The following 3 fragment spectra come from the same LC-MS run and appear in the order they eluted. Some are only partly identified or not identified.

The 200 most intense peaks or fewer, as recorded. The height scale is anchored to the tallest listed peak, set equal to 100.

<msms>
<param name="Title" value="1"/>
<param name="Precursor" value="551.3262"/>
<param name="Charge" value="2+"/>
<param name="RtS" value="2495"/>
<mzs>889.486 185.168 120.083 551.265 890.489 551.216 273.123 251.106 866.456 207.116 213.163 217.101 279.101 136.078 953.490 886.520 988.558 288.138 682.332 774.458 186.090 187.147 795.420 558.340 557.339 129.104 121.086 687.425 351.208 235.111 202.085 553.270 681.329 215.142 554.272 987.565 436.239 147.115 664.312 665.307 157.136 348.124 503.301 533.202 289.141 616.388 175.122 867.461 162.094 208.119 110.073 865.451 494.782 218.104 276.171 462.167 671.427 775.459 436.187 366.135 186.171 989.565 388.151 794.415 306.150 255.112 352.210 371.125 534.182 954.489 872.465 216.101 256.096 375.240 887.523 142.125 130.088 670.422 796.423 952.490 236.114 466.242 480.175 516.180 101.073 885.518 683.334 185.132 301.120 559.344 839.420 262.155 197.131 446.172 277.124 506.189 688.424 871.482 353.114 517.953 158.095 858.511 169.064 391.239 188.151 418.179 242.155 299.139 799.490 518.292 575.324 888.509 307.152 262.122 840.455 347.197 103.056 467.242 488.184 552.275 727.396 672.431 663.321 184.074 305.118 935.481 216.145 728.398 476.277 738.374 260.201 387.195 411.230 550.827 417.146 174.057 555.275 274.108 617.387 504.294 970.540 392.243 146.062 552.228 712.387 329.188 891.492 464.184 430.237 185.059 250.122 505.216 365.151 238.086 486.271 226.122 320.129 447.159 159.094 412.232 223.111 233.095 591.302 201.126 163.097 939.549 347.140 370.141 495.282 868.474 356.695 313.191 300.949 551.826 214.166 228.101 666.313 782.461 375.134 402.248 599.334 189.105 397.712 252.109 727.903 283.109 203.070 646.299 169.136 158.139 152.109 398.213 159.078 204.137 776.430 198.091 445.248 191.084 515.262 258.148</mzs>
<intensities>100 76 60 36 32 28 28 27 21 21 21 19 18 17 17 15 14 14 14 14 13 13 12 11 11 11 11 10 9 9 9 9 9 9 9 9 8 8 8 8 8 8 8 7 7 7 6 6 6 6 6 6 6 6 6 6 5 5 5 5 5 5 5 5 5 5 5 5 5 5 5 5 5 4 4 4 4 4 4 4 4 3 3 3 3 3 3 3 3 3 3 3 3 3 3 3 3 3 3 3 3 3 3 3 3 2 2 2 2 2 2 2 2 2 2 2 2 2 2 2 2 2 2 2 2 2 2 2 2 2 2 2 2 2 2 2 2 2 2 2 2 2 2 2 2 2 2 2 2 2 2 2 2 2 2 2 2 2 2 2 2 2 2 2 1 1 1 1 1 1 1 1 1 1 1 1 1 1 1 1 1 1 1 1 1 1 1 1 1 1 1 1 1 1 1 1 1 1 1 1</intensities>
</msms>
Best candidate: IVN[+0.9840]SALQLSR (confidence 99%)
Error: +17.1 ppm
Explained intensity: 29%
Peak annotations:
y8	889.486
a2	185.168
y8 isotope	890.489
b2	213.163
y9	988.558
y7	774.458
y6	687.425
y8-18^2	436.239
y4	503.301
y5	616.388
y1	175.122
y9^2	494.782
y7 isotope	775.459
a2 isotope	186.171
y9 isotope	989.565
y8-17	872.465
internal N[+0.9840]SA-18	256.096
y3	375.240
Imm-Q	101.073
y2	262.155
y6 isotope	688.424
y8-18	871.482
y1-17	158.095
internal N[+0.9840]SAL	387.195
internal N[+0.9840]SA	274.108
y5 isotope	617.387
y9-18	970.540
internal QLS	329.188
y8 2nd isotope	891.492
y9^2 isotope	495.282
internal ALQ	313.191
b2 isotope	214.166
y8^2	445.248

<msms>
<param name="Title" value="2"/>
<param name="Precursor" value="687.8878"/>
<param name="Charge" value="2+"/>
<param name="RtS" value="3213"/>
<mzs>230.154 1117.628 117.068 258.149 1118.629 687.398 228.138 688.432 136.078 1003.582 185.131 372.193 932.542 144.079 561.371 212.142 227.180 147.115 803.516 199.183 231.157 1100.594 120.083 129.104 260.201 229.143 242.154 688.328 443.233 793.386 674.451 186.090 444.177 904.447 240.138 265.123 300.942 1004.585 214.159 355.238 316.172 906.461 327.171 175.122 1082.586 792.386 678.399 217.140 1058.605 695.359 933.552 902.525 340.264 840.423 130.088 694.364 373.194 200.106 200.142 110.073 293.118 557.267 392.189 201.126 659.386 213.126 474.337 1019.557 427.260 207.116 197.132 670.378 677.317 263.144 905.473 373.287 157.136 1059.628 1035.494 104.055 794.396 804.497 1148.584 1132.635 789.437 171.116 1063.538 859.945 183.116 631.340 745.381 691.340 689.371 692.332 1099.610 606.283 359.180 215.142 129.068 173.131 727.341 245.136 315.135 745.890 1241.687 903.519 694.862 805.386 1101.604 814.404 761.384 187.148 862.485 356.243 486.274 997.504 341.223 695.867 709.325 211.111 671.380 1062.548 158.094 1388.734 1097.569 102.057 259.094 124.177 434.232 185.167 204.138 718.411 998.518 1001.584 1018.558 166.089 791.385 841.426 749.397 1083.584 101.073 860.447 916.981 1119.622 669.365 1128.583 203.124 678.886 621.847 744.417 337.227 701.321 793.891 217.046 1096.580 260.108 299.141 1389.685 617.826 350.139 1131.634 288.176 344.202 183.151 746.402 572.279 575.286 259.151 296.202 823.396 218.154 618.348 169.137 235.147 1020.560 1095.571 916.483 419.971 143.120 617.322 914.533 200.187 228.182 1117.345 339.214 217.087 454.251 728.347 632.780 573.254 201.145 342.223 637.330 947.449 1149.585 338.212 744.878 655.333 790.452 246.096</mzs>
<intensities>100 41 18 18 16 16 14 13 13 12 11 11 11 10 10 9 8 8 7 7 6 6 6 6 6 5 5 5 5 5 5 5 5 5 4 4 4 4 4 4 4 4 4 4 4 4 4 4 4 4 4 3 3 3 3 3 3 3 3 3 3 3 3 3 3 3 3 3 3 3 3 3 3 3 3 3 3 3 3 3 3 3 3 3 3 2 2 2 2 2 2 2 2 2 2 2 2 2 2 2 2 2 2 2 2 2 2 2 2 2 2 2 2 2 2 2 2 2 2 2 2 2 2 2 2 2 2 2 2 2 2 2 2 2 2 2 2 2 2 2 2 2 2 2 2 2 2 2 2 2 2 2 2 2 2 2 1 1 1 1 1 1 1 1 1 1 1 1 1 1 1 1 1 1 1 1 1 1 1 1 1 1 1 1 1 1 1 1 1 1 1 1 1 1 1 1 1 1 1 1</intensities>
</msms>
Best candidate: [+57.0215]-SINAEEISTIIK (confidence 60%)
Peak annotations:
a2	230.154
y10	1117.628
a1	117.068
b2	258.149
y10 isotope	1118.629
internal IN	228.138
y9	1003.582
b3	372.193
y8	932.542
y5	561.371
internal II	227.180
y1	147.115
internal II-28	199.183
a2 isotope	231.157
y10-17	1100.594
y1-18	129.104
y2	260.201
internal IN isotope	229.143
b4	443.233
y6	674.451
internal NA	186.090
internal NAEE	444.177
b2-18	240.138
y9 isotope	1004.585
y8 isotope	933.552
y1-17	130.088
b3 isotope	373.194
internal IN-28	200.142
internal IS	201.126
y4	474.337
internal TI-18	197.132
y3	373.287
internal IS-18	183.116
y10-18	1099.610
internal TI	215.142
internal IS-28	173.131
internal NAE	315.135
y10-17 isotope	1101.604
b7	814.404
internal TI-28	187.148
internal NA-28	158.094
b10-18	1097.569
Imm-E	102.057
internal EE	259.094
precursor-18^2	678.886
b6	701.321
b5	572.279
b2 isotope	259.151
y8-18	914.533
internal II-28 isotope	200.187
internal II isotope	228.182
internal IN-28 isotope	201.145

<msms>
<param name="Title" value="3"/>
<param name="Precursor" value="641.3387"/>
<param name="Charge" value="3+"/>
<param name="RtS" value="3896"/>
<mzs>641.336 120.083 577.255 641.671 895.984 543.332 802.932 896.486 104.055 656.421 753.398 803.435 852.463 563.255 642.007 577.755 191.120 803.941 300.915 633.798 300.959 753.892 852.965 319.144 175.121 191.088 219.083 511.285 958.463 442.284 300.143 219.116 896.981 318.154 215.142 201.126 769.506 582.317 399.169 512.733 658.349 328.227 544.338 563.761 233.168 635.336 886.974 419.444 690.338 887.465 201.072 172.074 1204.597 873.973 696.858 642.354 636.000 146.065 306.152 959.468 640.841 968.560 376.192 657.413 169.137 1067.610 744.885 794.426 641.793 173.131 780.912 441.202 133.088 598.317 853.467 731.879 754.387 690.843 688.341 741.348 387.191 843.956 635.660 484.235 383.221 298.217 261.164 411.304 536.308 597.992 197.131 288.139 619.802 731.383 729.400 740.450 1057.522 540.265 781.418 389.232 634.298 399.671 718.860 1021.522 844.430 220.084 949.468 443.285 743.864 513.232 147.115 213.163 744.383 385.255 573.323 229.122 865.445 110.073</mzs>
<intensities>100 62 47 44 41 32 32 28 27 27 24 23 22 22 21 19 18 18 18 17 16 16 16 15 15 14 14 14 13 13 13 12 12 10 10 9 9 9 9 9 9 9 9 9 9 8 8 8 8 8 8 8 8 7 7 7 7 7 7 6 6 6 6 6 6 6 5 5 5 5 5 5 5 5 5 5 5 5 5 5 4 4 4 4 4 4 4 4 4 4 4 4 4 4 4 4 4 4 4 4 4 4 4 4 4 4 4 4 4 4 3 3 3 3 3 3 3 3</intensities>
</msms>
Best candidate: MSVVINDLNEIITGPLR plus a calcium ion in place of two protons (+37.947 Da), site not determined (confidence 90%)
Peak annotations:
precursor^3	641.336
precursor^3 isotope	641.671
y16^2	895.984
y5	543.332
y14^2	802.932
y16^2 isotope	896.486
Imm-M	104.055
y6	656.421
y13^2	753.398
y14^2 isotope	803.435
y15^2	852.463
precursor^3 2nd isotope	642.007
y14^2 2nd isotope	803.941
y15^2 isotope	852.965
y1	175.121
a2	191.088
b2	219.083
y4	442.284
b3-18	300.143
y16^2 2nd isotope	896.981
b3	318.154
y7	769.506
internal IIT	328.227
y5 isotope	544.338
precursor-18^3	635.336
y16-18^2	886.974
b2-18	201.072
y12^2	696.858
precursor-17^3 isotope	636.000
y13-17^2	744.885
y14-17^2	794.426
y15^2 2nd isotope	853.467
y12-17^2	688.341
y15-17^2	843.956
precursor-17^3	635.660
b2 isotope	220.084
y4 isotope	443.285

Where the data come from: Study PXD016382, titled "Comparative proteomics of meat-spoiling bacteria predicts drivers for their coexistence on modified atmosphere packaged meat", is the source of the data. Proteins were digested with trypsin. Spectra from Q Exactive HF-X, fragmentation method HCD.